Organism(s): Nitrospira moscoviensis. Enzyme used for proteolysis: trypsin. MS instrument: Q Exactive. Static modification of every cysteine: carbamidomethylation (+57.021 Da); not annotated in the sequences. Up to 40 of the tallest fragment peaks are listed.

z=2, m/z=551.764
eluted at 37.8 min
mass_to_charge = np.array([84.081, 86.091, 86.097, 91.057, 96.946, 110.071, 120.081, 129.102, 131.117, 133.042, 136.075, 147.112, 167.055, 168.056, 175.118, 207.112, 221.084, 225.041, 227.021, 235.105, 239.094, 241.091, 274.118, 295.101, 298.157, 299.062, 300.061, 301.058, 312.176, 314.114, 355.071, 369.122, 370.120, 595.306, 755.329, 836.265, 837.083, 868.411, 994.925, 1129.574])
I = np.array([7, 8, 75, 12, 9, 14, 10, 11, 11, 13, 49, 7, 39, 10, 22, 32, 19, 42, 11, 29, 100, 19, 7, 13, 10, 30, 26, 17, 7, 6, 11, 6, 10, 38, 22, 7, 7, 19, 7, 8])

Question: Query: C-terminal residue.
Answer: R = arginine.

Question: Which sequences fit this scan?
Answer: YAICPWHR 99%

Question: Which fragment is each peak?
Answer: immonium L/I at 86.097, immonium H at 110.071, immonium C(cam) at 133.042, immonium Y at 136.075, y1 at 175.118, a2 at 207.112, b2 at 235.105, y4^2+ at 298.157, y2 at 312.176, y4 at 595.306, y5 at 755.329, y6 at 868.411

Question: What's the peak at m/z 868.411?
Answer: The ion y6 gives the peak at m/z 868.411; it corresponds to the last 6 residues (ICPWHR), charge 1+.

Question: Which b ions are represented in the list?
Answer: b2.

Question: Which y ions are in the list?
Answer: y1, y2, y4, y5 and y6.

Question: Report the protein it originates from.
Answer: Alpha,alpha-trehalose-phosphate synthase (UDP-forming) (NITMOv2_2494, A0A0K2GE99), residues 433 to 440.